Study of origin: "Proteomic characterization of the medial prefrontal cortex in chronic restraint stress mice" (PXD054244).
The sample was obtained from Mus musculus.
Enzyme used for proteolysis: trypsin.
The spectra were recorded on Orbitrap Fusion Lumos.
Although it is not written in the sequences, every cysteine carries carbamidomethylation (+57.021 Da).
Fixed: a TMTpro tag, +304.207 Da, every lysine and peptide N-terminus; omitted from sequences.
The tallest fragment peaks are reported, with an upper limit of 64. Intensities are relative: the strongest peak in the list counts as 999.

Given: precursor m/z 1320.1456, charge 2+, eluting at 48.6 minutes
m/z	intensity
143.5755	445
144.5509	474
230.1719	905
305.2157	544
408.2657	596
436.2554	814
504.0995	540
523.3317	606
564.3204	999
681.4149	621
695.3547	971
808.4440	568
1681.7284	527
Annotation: 681.41 y3, 436.26 b1, 564.32 b2, 695.35 b3, 808.44 b4, 408.27 a1, 305.22 tag ion
Possible peptides:
  MQMLEDEDDLAYAETEK 90%
Modified residues: only the fixed ones
Calculated mass: 2638.2639 Da
Cleavages seen: 5 of 16
Protein: Cytoplasmic dynein 1 heavy chain 1 (Dync1h1, Q9JHU4)
Organism: Mus musculus